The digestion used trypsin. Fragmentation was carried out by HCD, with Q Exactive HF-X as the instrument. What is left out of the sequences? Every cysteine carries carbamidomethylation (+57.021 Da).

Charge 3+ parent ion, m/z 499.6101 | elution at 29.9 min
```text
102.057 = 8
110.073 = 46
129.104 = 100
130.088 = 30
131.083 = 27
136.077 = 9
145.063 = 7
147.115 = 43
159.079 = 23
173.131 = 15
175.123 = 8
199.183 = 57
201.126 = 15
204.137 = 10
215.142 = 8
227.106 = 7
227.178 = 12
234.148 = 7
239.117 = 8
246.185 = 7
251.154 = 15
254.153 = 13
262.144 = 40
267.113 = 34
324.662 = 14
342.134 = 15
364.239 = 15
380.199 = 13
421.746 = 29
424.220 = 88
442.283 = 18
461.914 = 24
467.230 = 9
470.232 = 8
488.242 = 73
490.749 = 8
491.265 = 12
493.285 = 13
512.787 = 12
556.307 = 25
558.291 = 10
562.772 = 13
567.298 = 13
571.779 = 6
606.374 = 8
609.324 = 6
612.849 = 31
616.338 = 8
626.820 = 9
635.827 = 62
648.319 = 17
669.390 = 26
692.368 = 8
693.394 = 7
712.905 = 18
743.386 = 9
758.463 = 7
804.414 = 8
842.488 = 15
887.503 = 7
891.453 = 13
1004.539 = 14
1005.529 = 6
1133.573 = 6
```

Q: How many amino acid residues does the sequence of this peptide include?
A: Peptide length = 13 residues.

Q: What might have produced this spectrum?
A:
1) LLHELSSTKPEDK, 0.99

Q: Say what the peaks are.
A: 102.057 [E immonium], 110.073 [H immonium], 129.104 [y1-H2O], 130.088 [y1-NH3], 147.115 [y1], 199.183 [a2], 227.178 [b2], 262.144 [y2], 342.134 [int(PED)], 364.239 [b3], 380.199 [int(LHE)], 424.220 [y11 3+], 461.914 [y12 3+], 467.230 [int(HELS)], 470.232 [y4-H2O], 488.242 [y4], 493.285 [b4], 558.291 [y10-H2O 2+], 567.298 [y10 2+], 606.374 [b5], 616.338 [y5], 626.820 [y11-H2O 2+], 635.827 [y11 2+], 692.368 [y12 2+], 804.414 [y7], 891.453 [y8], 1004.539 [y9], 1133.573 [y10]